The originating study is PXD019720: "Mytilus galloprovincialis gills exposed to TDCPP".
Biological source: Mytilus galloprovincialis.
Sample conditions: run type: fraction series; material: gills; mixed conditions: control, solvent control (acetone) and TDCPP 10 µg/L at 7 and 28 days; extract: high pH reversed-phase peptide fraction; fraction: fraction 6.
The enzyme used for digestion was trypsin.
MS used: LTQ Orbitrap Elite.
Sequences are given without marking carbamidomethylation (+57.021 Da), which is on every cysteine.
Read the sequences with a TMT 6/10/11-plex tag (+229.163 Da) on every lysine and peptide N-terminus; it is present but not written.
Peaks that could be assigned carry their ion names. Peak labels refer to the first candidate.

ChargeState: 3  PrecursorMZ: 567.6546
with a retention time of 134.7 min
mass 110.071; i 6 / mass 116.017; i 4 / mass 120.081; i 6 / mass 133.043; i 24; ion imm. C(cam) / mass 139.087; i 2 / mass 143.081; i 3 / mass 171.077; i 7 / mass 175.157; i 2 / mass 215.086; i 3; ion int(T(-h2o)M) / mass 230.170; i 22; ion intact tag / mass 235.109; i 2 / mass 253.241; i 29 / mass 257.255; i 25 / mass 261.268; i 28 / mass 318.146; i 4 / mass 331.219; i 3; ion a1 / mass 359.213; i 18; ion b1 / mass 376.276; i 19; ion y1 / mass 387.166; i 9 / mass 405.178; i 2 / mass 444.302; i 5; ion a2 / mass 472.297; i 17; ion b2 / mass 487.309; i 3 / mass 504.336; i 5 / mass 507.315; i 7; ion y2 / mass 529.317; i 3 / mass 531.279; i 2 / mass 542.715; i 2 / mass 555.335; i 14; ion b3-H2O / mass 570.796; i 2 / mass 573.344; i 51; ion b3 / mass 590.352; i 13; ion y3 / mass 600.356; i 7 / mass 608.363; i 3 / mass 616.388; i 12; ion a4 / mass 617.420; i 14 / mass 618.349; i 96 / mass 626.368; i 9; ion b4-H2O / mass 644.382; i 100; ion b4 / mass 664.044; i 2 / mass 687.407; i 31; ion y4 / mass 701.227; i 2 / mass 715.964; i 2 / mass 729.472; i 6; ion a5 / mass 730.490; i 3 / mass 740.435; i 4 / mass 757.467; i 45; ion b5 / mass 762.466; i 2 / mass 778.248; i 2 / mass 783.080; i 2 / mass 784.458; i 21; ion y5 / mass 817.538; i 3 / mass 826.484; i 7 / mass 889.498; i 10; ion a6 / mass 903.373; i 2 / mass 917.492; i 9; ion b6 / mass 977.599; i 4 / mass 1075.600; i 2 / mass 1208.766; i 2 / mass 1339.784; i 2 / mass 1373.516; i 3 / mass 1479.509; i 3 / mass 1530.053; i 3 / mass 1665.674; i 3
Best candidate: EITALCPPT(-h2o)MK - 0.85
Modified residues: dehydration on T9
Mass error: +0.8 ppm
Intensity explained: 58%
Backbone bonds with an ion: 10 of 10
Taxon: Mytilus galloprovincialis
Stretches of unproven order: none